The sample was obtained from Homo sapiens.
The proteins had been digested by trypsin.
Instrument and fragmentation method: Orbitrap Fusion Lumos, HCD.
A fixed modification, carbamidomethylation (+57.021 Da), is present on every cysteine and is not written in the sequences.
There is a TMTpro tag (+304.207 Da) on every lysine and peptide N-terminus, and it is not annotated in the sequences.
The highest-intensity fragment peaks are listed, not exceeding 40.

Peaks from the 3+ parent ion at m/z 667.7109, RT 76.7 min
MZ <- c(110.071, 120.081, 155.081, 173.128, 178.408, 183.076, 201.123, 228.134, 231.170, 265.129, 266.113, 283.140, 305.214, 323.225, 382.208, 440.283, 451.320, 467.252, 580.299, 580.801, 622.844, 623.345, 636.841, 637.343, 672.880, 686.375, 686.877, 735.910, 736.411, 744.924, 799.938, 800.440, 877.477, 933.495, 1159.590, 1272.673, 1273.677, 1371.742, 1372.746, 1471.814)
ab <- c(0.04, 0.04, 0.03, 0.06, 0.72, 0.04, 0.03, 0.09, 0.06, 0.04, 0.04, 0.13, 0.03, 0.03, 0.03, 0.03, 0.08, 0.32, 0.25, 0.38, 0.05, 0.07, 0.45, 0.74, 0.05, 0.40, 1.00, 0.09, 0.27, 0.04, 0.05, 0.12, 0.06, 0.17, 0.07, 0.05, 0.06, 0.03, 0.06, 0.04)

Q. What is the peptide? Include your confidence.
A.
1) RDIEDPEIVVQATVL - firm

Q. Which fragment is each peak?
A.
231.17: y2
933.50: b5
467.25: b5^2
1159.59: b7
580.30: b7^2
1272.67: b8
636.84: b8^2
1371.74: b9
686.38: b9^2
735.91: b10^2
799.94: b11^2
440.28: IVVQ internal
305.21: tag ion
1273.68: b8 13C